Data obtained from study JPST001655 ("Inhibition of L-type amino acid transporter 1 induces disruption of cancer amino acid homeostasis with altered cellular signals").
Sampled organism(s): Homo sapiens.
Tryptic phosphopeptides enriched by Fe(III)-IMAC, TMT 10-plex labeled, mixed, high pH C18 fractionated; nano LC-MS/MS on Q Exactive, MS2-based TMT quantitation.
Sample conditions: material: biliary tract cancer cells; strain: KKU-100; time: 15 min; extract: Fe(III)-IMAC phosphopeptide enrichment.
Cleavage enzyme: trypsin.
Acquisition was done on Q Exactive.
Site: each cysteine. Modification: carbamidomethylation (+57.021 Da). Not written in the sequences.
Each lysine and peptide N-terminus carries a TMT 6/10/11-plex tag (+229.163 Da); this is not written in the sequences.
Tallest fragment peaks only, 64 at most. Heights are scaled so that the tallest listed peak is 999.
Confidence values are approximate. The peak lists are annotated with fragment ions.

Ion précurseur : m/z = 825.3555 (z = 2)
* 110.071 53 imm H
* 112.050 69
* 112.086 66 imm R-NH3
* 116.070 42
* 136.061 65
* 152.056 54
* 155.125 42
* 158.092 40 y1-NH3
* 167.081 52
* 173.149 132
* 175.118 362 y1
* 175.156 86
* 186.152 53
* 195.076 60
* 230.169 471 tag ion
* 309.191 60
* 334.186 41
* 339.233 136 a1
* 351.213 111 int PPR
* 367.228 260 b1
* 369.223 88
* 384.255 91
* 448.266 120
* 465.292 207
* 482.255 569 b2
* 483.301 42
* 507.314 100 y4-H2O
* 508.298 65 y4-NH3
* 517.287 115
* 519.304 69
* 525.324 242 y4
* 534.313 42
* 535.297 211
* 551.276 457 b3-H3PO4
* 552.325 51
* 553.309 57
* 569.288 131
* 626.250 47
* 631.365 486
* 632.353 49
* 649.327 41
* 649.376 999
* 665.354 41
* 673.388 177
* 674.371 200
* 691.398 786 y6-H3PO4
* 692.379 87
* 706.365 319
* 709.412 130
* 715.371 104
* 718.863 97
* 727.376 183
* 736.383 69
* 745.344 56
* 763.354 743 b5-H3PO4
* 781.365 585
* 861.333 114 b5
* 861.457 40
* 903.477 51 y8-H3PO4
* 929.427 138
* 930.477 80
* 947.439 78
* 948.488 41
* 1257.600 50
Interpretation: HDS[Phospho]PDPS[Phospho]PPRR
Est. probability: 99%
Formula: C60[13C]4H103N20[15N]O26P2 | Error: +0.1 ppm | Explained intensity: 43% | Backbone bonds with an ion: 5 of 10 | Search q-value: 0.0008 | Protein: BUD13 homolog (BUD13, Q9BRD0) | Taxon: Homo sapiens | Observed mass: 1648.696 Da | Stretches of unproven order: S3-D5, P6-S7, P8-R10